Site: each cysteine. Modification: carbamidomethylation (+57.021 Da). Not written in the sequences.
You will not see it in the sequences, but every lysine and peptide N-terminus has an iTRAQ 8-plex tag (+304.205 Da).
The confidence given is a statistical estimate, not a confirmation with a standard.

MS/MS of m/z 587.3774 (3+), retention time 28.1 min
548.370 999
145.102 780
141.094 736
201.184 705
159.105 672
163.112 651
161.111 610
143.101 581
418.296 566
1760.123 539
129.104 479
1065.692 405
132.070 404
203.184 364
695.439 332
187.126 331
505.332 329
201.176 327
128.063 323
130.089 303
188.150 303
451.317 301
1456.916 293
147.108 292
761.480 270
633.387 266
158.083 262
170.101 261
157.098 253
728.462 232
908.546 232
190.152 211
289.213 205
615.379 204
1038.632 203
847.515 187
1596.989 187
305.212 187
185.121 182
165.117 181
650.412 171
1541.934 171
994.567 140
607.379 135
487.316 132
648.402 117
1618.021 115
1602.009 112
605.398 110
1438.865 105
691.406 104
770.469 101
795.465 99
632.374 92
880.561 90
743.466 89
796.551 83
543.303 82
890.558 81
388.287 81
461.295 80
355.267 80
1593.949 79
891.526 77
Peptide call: LSQKFPK
Confidence: confident, 99%
Modified residues: only the fixed ones | Chemical formula: C61[13C]21H138N19[15N]3O19 | Precursor mass error: -1.2 ppm | Share of listed intensity explained: 26% | Bonds covered: 6 of 6 | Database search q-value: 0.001 | Protein match: Albumin (ALB, P02769) | Organism: Bos taurus
Assignments:
548.37 y2
418.30 b1
1760.12 precursor
1065.69 b4
695.44 y3
505.33 b2
451.32 y1
633.39 b3
615.38 b3-H2O
305.21 tag ion
487.32 b2-H2O
648.40 SQK internal
795.47 SQKF internal
880.56 precursor^2+

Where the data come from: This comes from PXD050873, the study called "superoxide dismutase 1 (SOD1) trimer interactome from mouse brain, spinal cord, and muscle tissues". Organism(s): Mus musculus. Conditions of this sample: genotype: wild type; material: skeletal muscle; extract: bead-bound proteins from SOD1 pull-down. Digestion enzyme: trypsin. Instrument: 5800 TOF/TOF.